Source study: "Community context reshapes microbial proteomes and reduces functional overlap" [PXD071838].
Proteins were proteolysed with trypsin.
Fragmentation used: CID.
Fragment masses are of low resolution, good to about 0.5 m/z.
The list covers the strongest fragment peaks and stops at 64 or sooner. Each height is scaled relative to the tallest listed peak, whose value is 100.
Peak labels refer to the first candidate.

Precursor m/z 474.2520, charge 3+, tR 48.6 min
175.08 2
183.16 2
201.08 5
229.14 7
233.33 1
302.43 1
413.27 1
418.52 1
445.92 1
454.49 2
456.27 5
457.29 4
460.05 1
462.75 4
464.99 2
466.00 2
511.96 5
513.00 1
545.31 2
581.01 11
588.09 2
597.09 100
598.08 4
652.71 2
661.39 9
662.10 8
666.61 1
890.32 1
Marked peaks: 175.08 is y1 +R | 454.49 is y7++ | 511.96 is y8++ +D | 597.09 is y10++ +GL | 661.39 is y11++ +E | 229.14 is b2 +VE | 201.08 is a2
Proposed sequence: VEGLDQFVTEKR
Certainty: fairly high
Other contenders: none found
Matched intensity: 68%; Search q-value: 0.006; From protein: Polyribonucleotide nucleotidyltransferase (pnp, A0A1M6CEG3); Position in protein: 364-375; Organism: Butyrivibrio fibrisolvens